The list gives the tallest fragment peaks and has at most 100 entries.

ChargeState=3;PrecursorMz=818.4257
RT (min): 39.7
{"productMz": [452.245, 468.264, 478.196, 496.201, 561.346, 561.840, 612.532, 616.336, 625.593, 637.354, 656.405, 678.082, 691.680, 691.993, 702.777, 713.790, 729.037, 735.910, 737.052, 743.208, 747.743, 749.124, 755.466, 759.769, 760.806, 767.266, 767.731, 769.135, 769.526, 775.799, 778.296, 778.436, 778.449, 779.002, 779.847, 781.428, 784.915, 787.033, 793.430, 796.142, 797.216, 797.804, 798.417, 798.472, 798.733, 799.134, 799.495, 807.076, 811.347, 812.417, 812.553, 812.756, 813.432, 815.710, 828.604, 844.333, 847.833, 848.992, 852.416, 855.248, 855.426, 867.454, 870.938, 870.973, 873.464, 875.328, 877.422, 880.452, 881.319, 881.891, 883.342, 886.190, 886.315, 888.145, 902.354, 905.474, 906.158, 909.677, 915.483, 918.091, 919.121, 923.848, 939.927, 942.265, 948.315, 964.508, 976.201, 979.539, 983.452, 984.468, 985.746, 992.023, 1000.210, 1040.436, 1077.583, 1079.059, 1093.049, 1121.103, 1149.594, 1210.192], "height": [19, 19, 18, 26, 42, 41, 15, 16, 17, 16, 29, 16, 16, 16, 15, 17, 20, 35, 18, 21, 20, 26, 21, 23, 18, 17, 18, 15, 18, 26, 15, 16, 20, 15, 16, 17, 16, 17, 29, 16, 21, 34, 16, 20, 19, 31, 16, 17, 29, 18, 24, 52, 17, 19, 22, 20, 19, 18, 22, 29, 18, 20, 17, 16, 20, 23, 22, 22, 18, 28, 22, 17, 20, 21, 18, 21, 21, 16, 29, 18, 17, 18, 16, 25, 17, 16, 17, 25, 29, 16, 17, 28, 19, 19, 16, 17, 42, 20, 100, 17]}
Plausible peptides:
- SGTSYKDLMPHDLARAALSGLLH: strong
PTMs: none
Formula: C107H173N31O33S
Monoisotopic mass: 2452.2533 Da
Error: +0.8 ppm
Share of listed intensity explained: 20%
Protein: Trifunctional enzyme subunit beta, mitochondrial (Hadhb, Q99JY0)
Position in protein: 68-90
Organism: Mus musculus
Measured neutral mass: 2452.255 Da
Order taken from the database: S1-Y5, D7-L8, P10-D12, L13-L21
Identified fragments: 561.346 -> y11++ | 735.910 -> y14++ +PHD | 915.483 -> y17++ +DLM | 979.539 -> y18++ +K | 496.201 -> b5+ | 852.416 -> b8+ +KDL | 983.452 -> b9+ +M | 1093.049 -> b21++ | 1149.594 -> b22++ +L | 478.196 -> b5-H2O+ | 812.417 -> parent-H2O+++ | 812.756 -> parent-NH3+++

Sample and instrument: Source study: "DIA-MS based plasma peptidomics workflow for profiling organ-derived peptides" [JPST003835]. The sample comes from Mus musculus. Recorded for this sample: material: cerebellum; extract: endogenous peptide extract. No protease step here; the peptides were measured undigested. What were the spectra measured on? timsTOF HT.